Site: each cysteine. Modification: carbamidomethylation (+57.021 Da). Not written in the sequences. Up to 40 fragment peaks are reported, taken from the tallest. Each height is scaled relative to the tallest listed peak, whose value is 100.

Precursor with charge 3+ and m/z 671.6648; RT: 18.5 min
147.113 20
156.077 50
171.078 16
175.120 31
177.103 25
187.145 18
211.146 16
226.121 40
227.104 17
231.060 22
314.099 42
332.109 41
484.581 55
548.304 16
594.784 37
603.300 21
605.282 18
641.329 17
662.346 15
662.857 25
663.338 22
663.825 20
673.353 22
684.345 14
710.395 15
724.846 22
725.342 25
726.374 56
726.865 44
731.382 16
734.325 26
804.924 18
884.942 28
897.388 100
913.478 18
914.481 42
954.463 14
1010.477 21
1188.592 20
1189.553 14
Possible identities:
  LPEPQPYPGAPHHSSYVH	60%
Explained peaks: y1 156.077 | b2 211.146 | y11 2+ 594.784 | b6 662.346 | y13 2+ 724.846 | y13 2+ iso1 725.342

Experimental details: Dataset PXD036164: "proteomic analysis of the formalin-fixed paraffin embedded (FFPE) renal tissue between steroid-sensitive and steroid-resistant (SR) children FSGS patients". Sample origin: Homo sapiens. Sample details: material: kidney biopsy, formalin-fixed paraffin-embedded; clinical group: focal segmental glomerulosclerosis (children). The proteins had been digested by trypsin. Mass spectrometer: Q Exactive HF. Fragmentation method: HCD.